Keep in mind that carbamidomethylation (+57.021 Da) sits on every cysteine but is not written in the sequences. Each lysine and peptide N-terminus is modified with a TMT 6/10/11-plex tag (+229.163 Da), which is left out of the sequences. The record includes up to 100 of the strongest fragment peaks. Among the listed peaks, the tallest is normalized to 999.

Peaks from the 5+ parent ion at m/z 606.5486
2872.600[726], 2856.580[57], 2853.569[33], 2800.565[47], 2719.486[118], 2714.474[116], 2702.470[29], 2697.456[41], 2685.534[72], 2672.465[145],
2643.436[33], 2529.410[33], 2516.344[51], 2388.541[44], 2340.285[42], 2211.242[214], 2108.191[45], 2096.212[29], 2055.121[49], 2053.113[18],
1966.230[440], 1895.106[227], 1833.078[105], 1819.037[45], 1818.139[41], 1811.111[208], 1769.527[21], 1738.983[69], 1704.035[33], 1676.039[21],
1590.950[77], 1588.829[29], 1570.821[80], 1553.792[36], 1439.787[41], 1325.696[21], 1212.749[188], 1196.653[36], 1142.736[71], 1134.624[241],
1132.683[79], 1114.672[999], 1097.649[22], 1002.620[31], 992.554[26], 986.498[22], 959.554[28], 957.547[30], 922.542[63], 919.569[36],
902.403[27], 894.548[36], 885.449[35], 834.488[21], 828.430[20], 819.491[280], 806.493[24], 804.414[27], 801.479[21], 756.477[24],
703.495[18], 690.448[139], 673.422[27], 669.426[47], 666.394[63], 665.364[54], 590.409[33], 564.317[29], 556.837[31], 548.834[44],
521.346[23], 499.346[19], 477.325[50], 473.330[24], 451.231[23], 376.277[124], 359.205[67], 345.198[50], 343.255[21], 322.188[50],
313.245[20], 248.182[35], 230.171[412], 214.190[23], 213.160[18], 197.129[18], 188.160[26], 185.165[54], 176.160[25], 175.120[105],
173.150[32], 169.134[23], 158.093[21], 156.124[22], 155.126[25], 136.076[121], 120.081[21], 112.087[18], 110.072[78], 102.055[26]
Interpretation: DGYKPDVKIEYVDETGRK (99%)
PTMs: only the fixed ones; Theoretical neutral mass: 3027.7052 Da; Mass error: +0.5 ppm; Matched intensity: 26%; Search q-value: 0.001; Taxon: Homo sapiens; Stretches of unproven order: G2-K4, P5-D6, V7-K8, Y11-D13, T15-R17
Marked peaks: 230.17 [intact tag], 819.49 [y5], 1134.62 [b6], 1895.11 [y12], 690.45 [y4], 376.28 [y1], 136.08 [immonium Y], 1833.08 [b10], 1590.95 [b8], 922.54 [b4], 345.20 [b1], 1196.65 [y8], 894.55 [a4], 1704.04 [b9], 673.42 [y4-NH3], 102.06 [immonium E], 801.48 [y5-H2O], 1325.70 [y9], 1676.04 [a9], 112.09 [immonium R-NH3]

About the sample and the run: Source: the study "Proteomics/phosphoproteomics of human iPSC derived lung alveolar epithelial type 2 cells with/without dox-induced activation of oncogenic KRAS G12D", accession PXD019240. Sample origin: Homo sapiens. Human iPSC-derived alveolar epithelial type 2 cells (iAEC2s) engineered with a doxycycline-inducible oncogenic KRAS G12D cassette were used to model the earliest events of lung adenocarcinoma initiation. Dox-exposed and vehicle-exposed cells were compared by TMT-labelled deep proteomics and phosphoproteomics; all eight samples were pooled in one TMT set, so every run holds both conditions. Conditions of this sample: strain: iPSC line with NKX2-1 GFP and SFTPC tdTomato reporters; material: iPSC-derived alveolar epithelial type 2 cells; genotype: doxycycline-inducible KRAS G12D in AAVS1; extract: whole proteome; tmt mix: doxycycline vs vehicle. Peptides were generated by digestion with trypsin. The data come from Q Exactive HF-X. Note that fragments of known charge are reported as if singly charged.